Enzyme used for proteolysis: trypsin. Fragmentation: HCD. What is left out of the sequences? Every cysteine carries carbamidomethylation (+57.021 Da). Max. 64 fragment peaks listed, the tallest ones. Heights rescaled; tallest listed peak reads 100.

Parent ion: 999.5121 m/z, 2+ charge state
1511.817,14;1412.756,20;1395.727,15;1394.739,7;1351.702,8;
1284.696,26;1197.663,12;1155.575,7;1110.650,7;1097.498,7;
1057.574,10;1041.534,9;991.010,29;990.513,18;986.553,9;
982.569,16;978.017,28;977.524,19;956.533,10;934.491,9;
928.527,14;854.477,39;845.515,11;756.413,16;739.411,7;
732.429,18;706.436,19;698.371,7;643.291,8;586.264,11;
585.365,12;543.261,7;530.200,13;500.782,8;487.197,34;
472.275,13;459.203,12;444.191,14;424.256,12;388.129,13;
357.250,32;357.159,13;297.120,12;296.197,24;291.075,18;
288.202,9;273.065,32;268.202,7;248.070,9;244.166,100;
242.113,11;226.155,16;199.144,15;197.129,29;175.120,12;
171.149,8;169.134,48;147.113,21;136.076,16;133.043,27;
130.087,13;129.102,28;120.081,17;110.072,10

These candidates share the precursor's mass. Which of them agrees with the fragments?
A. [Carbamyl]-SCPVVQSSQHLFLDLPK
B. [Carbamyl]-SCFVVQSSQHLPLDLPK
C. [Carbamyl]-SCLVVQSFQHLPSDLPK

A
In terms of matched b and y ions, the counts are 19 for A, 8 for B and 7 for C.

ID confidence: 99%
Ion assignments:
y1 147.113
y2 244.166
y3 357.250
y4 472.275
y5 585.365
y6 732.429
y7 845.515
y8 982.569
y10 1197.663
y11 1284.696
y12 1412.756
y13 1511.817
y13²⁺ 756.413
y15²⁺ 854.477
y16²⁺ 934.491
b2 291.075
b3 388.129
b4 487.197
b5 586.264
y1-H2O 129.102
y1-NH3 130.087
y2-H2O 226.155
y12-H2O 1394.739
y12-NH3 1395.727
y12-NH3²⁺ 698.371
b2-H2O 273.065
a4 459.203
precursor-H2O²⁺ 990.513
int. PV-CO 169.134
int. VV-CO 171.149
int. PV 197.129
int. VV 199.144
int. PVV 296.197
int. CPV 357.159
int. PVVQ 424.256
imm. H 110.072
imm. F 120.081
imm. C(cam) 133.043
precursor-H2O²⁺ iso1 991.010